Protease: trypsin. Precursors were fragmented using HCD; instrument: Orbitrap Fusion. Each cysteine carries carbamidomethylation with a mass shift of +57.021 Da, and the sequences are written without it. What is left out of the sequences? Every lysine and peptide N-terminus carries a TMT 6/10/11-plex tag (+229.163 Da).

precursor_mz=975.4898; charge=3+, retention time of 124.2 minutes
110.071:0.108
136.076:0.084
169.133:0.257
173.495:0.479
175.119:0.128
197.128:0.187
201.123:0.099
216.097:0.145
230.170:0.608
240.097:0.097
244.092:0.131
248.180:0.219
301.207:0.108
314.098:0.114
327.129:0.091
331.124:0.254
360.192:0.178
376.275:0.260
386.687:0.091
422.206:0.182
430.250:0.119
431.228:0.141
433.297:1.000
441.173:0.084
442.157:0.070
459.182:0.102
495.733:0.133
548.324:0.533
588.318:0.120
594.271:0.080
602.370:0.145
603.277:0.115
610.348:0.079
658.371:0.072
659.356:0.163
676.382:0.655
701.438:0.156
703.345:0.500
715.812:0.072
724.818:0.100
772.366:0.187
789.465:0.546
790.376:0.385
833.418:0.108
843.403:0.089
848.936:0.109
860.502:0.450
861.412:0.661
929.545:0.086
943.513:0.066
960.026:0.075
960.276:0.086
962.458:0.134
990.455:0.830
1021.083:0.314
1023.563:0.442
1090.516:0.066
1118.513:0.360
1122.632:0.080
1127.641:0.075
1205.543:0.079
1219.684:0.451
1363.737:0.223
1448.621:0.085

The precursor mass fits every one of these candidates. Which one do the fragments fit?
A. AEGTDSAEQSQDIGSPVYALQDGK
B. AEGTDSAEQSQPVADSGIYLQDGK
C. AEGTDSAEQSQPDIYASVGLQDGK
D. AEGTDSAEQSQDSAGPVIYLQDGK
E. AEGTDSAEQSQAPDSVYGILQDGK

AEGTDSAEQSQDIGSPVYALQDGK, choice A.

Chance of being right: 99%
Fragment matches:
136.076 immonium Y
169.133 int. PV-CO
197.128 int. PV
216.097 int. QS
230.170 intact tag
244.092 int. QD
301.207 b(1)
331.124 int. SQD
360.192 int. PVY
376.275 y(1)
430.250 b(2)
431.228 int. PVYA
433.297 y(2)
459.182 int. QSQD
548.324 y(3)
588.318 b(4)
610.348 y(9)²⁺
658.371 y(4)-H2O
659.356 y(4)-NH3
676.382 y(4)
703.345 b(5)
772.366 b(6)-H2O
789.465 y(5)
790.376 b(6)
833.418 a(7)
843.403 b(7)-H2O
860.502 y(6)
861.412 b(7)
962.458 a(8)
990.455 b(8)
1023.563 y(7)
1090.516 a(9)
1118.513 b(9)
1122.632 y(8)
1205.543 b(10)
1219.684 y(9)
1363.737 y(11)
1448.621 b(12)